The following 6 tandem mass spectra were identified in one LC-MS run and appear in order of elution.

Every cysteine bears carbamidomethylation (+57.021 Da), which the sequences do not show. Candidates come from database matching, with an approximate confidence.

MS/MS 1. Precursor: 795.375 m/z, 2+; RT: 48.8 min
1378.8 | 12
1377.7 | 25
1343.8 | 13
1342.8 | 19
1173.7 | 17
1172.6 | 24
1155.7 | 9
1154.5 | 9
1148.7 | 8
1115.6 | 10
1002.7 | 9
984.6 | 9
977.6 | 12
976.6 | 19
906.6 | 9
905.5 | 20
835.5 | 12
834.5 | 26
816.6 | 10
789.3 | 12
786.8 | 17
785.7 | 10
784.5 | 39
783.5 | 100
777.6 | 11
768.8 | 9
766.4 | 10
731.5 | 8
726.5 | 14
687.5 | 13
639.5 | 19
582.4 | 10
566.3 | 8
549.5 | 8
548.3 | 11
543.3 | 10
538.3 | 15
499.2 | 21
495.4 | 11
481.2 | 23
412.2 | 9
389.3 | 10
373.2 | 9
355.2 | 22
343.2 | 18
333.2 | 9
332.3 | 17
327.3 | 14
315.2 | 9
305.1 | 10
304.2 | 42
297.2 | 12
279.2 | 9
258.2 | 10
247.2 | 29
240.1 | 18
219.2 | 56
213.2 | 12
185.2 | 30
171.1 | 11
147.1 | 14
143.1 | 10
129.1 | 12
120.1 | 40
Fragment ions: y3 (343.2) | y7 (687.5) | y8 (834.5) | y9 (905.5) | y10 (976.6) | y12 (1148.7) | y15 (1377.7) | b2 (213.2) | b4 (327.3) | b6 (499.2) | y6-H2O (582.4) | b6-H2O (481.2) | a2 (185.2) | F immonium (120.1) | y8 13C (835.5) | y9 13C (906.6) | y10 13C (977.6) | y15 13C (1378.8)
Sequences that fit:
  VIGGDGDAAFSAADAPR (90%)

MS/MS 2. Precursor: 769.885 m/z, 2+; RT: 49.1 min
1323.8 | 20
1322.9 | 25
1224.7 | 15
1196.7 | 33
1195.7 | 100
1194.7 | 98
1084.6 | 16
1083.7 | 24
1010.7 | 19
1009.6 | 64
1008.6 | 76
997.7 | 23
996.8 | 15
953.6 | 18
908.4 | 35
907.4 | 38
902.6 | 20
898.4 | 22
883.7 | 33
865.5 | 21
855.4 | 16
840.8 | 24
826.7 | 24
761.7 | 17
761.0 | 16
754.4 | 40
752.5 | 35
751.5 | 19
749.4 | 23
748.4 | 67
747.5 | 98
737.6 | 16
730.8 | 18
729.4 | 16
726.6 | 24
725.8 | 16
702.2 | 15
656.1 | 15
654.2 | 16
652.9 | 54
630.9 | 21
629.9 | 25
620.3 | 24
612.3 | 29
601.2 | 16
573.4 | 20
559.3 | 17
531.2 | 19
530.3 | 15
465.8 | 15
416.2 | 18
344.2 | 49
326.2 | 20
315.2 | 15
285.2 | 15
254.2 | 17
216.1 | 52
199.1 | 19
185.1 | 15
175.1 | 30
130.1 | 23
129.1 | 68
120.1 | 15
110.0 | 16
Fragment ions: y1 (175.1) | y3 (416.2) | y6 (747.5) | y7 (907.4) | y8 (1008.6) | y9 (1194.7) | y10 (1322.9) | b2 (216.1) | b3 (344.2) | b4 (530.3) | y2-H2O (285.2) | y6-H2O (729.4) | b2-NH3 (199.1) | b3-H2O (326.2) | F immonium (120.1) | y10 13C (1323.8)
Sequences that fit:
  SKQWTCPFSLQR picked at isotope +1 (99%)

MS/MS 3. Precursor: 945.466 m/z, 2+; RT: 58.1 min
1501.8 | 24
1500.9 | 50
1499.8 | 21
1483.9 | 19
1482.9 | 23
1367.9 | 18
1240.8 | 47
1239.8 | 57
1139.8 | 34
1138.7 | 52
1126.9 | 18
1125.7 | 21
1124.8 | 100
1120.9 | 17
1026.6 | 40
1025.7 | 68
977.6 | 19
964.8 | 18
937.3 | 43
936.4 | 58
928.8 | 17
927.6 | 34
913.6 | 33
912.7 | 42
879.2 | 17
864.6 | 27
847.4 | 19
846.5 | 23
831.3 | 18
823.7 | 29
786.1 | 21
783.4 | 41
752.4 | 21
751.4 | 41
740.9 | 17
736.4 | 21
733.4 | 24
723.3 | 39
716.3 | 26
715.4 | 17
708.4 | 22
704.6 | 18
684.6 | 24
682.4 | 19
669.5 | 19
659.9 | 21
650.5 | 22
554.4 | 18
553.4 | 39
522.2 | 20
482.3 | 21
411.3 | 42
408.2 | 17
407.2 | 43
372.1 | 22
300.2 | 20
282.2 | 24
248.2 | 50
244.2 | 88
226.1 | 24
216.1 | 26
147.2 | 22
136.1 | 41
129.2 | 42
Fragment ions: y1 (147.2) | y2 (248.2) | y3 (411.3) | y4 (482.3) | y5 (553.4) | y6 (682.4) | y7 (783.4) | y8 (912.7) | y9 (1025.7) | y10 (1138.7) | y11 (1239.8) | y12 (1367.9) | y12 2+ (684.6) | y13 (1482.9) | y14 2+ (823.7) | b2 (244.2) | b3 (407.2) | b4 (522.2) | b5 (650.5) | b6 (751.4) | b7 (864.6) | b8 (977.6) | b12 2+ (704.6) | y1-H2O (129.2) | y15-H2O 2+ (879.2) | b2-H2O (226.1) | b6-H2O (733.4) | b7-H2O (846.5) | a2 (216.1) | precursor-H2O 2+ (936.4) | Y immonium (136.1) | b3 13C (408.2) | y5 13C (554.4) | b6 13C (752.4) | y9 13C (1026.6) | y10 13C (1139.8) | y11 13C (1240.8) | y13 13C (1483.9)
Sequences that fit:
  NEYDKTILETEAAYTK picked at isotope +1 (99%)

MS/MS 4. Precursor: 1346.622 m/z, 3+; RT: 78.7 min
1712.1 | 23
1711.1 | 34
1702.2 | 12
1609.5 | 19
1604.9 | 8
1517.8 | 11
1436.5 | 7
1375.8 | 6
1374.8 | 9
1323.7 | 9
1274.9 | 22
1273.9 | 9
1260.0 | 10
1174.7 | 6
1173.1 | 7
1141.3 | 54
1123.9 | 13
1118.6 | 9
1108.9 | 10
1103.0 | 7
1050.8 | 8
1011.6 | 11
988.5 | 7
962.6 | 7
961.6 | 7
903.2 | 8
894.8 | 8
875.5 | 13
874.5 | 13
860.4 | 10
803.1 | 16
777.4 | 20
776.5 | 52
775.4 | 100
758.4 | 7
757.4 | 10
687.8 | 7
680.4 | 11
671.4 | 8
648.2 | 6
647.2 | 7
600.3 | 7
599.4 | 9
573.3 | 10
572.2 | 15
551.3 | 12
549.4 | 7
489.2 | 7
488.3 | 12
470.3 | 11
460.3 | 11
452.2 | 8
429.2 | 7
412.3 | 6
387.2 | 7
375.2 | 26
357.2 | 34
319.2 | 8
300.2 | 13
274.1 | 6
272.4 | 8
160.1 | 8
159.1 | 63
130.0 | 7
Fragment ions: y3 (319.2) | y5 (549.4) | y7 (775.4) | y8 (874.5) | y9 (1011.6) | y10 (1174.7) | y12 (1374.8) | y12 2+ (687.8) | b3 (375.2) | b4 (488.3) | b17 2+ (903.2) | y7-H2O (757.4) | b3-H2O (357.2) | b4-H2O (470.3) | b5-H2O (599.4) | a4 (460.3) | W immonium (159.1) | y7 13C (776.5) | y12 13C (1375.8)
Sequences that fit:
  TSWLEPPQEVESGHGVAEGDDLSVAAAEYHVPETEDGK picked at isotope +2 (90%)

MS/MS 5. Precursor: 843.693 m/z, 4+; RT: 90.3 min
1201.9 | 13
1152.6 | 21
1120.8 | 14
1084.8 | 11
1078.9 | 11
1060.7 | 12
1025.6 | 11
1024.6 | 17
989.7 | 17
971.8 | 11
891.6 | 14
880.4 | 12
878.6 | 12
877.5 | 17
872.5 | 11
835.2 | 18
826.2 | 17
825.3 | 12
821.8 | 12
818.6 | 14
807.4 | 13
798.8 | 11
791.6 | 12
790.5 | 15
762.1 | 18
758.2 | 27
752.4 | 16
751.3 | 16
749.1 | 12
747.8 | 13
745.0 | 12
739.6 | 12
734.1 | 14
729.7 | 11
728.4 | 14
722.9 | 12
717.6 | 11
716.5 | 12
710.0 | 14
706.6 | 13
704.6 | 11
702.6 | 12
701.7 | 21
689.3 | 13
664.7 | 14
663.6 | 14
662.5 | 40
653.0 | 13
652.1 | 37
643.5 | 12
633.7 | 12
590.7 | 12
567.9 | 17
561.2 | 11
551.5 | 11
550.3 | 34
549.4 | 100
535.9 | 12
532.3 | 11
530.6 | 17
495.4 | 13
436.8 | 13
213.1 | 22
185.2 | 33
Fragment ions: y4 (549.4) | y5 (662.5) | y6 (790.5) | y7 (877.5) | y8 (1024.6) | y9 (1152.6) | b16 2+ (758.2) | b17 2+ (807.4) | y4-NH3 (532.3) | a2 (185.2) | y4 13C (550.3) | y5 13C (663.6) | y7 13C (878.6) | y8 13C (1025.6)
Sequences that fit:
  VLPVILHGDASVAGQGVVYETLQM[Oxidation]SQLPNYR picked at isotope +1 (90%)

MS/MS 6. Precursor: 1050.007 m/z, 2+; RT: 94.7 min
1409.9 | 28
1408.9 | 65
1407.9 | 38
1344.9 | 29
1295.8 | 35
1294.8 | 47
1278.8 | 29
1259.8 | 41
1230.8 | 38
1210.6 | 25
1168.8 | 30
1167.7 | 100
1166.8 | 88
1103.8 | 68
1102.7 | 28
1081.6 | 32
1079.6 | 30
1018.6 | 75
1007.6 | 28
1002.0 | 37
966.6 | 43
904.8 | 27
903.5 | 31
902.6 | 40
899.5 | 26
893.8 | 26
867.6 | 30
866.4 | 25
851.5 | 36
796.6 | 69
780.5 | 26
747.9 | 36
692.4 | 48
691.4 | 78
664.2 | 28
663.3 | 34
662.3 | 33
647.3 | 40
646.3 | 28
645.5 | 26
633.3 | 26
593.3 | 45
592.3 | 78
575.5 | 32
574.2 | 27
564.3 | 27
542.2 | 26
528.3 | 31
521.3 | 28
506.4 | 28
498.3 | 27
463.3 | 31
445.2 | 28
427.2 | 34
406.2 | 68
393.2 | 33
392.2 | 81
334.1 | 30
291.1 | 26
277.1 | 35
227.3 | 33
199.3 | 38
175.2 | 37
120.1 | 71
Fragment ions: y3 (291.1) | y4 (392.2) | y6 (633.3) | y7 (780.5) | y8 (851.5) | y9 (966.6) | y10 (1079.6) | y11 (1166.8) | y12 (1294.8) | y13 (1407.9) | b3 (334.1) | b4 (463.3) | b5 (592.3) | b6 (691.4) | b4-H2O (445.2) | b5-H2O (574.2) | a5 (564.3) | F immonium (120.1) | y12 13C (1295.8)
Sequences that fit:
  ADFEEVLQSLDAM[Oxidation]QITGSK picked at isotope +1 (99%)

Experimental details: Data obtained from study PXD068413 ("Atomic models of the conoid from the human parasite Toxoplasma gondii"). The biological material was derived from Toxoplasma gondii. The digesting enzyme was trypsin. The spectra were recorded on Orbitrap Eclipse. The fragment scans are low resolution (about ±0.5 m/z).